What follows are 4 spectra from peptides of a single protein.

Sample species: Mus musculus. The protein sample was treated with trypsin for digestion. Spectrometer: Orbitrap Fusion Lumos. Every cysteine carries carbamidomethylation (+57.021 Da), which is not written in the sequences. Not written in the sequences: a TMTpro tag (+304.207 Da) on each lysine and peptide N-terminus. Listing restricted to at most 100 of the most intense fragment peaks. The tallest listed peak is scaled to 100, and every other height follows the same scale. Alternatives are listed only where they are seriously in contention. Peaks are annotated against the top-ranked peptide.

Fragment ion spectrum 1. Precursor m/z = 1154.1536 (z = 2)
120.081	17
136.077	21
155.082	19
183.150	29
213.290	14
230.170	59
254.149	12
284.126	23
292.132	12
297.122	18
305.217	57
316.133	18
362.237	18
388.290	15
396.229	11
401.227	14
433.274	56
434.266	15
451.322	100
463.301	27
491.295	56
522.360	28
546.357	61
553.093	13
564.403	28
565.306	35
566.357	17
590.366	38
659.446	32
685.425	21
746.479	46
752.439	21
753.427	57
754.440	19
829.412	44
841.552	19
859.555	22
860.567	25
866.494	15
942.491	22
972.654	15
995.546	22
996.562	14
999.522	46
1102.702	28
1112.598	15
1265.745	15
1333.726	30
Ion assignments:
y1 451.322
y2 566.357
y3 752.439
b1 362.237
b2 433.274
b3 546.357
b4 659.446
b5 746.479
b6 859.555
b7 972.654
b6-H2O 841.552
imm(Y) 136.077
cleaved tag 305.217
Call: GALLSLIEYYQWDK
Chance of being right: 99%
Runners-up: none close

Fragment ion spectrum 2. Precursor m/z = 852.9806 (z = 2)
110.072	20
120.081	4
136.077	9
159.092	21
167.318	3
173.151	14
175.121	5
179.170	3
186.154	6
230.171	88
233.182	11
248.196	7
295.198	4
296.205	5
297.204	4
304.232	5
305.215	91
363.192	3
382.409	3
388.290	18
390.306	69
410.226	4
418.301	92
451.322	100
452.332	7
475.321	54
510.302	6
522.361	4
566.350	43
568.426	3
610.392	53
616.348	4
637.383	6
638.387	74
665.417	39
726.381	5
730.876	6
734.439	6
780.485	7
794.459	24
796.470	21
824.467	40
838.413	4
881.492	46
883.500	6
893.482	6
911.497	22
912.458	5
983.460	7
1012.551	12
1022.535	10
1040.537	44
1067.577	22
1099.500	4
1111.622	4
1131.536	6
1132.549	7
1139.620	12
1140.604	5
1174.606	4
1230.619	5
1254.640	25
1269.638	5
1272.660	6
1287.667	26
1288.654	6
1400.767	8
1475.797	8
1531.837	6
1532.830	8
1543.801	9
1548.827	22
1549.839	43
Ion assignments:
y1 451.322
y2 566.350
y3 665.417
y4 794.459
y5 881.492
y6 1067.577
y8 1287.667
b1 418.301
b2 475.321
b3 638.387
b4 824.467
b5 911.497
b6 1040.537
b7 1139.620
b8 1254.640
y8-H2O 1269.638
b5-H2O 893.482
b6-H2O 1022.535
a1 390.306
a3 610.392
a4 796.470
a5 883.500
a6 1012.551
a7 1111.622
imm(Y) 136.077
imm(W) 159.092
cleaved tag 305.215
Call: IGYWSEVDK
Chance of being right: 99%
Runners-up: none close

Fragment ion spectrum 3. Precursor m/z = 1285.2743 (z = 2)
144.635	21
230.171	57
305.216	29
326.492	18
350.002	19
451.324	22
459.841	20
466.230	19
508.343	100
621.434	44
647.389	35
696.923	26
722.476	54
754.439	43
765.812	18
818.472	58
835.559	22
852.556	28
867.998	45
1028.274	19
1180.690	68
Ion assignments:
y1 451.324
y2 508.343
y3 621.434
y4 722.476
y5 835.559
b2 852.556
b5 1180.690
b7^2+ 696.923
b8^2+ 754.439
b9^2+ 818.472
b10^2+ 867.998
cleaved tag 305.216
Call: DKVNDIVDQVITIGK
Chance of being right: 95%
Runners-up: none close

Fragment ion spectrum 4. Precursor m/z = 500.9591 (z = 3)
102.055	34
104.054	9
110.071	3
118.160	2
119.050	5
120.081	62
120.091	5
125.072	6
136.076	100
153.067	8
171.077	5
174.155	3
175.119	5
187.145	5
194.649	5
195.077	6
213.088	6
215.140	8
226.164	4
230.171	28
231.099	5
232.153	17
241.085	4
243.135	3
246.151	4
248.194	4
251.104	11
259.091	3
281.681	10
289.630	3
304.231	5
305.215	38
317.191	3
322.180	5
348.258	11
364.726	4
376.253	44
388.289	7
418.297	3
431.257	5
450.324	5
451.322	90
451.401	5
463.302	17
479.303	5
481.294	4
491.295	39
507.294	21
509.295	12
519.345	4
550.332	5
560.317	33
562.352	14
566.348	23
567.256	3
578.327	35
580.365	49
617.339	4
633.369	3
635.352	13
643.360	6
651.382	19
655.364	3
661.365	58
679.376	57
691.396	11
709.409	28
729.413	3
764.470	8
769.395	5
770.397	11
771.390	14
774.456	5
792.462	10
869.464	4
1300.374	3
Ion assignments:
y1 451.322
y1^2+ 226.164
y2 580.365
y3 709.409
b1 491.295
b2 578.327
b3 679.376
b4 792.462
y2-H2O 562.352
y2-H2O^2+ 281.681
y3-H2O 691.396
b2-H2O 560.317
b3-H2O 661.365
b4-H2O 774.456
a1 463.302
a2 550.332
a3 651.382
a4 764.470
int(TL-CO) 187.145
int(TL) 215.140
int(EE-CO) 231.099
int(EE-H2O) 241.085
int(LE) 243.135
int(EE) 259.091
imm(E) 102.055
cleaved tag 305.215
Call: WSTLEEK
Chance of being right: 99%
Runners-up: none close

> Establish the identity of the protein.
Glutamate receptor 2 (Gria2, P23819).

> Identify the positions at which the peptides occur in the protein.
GALLSLIEYYQWDK (134-147), DKVNDIVDQVITIGK (214-228), WSTLEEK (277-283), IGYWSEVDK (386-394).

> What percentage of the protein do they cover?
They cover 45 of 883 residues (5%).